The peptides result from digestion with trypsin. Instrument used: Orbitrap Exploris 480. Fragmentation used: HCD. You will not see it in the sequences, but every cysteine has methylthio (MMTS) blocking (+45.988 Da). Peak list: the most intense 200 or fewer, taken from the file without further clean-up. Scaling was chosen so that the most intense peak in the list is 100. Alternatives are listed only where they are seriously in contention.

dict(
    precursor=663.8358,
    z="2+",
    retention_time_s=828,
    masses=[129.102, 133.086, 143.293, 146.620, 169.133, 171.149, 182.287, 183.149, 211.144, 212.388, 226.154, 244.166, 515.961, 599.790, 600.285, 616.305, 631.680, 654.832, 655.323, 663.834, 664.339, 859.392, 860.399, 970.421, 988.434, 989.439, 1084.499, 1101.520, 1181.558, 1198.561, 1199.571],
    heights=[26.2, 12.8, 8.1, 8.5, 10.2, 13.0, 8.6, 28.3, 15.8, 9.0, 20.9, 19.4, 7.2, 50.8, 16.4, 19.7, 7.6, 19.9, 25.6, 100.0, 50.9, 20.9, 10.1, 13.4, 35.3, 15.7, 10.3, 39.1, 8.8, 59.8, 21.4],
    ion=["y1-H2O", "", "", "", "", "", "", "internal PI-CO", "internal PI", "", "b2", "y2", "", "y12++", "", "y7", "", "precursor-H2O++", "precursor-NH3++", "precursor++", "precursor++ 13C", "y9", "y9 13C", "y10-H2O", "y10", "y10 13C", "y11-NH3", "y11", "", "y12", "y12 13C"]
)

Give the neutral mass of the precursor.
1325.657 Da, which is the difference m/z − 1.00728 multiplied by 2.

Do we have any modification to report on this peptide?
None to report.

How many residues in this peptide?
Its length is 13 residues.

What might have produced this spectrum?
KPIENEGGNSGPK (confident)

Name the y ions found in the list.
y2, y7, y9, y10, y11 and y12.

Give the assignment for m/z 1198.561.
The peak at m/z 1198.561 is y12: the last 12 residues (PIENEGGNSGPK), charge 1+.

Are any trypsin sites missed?
Count: 0.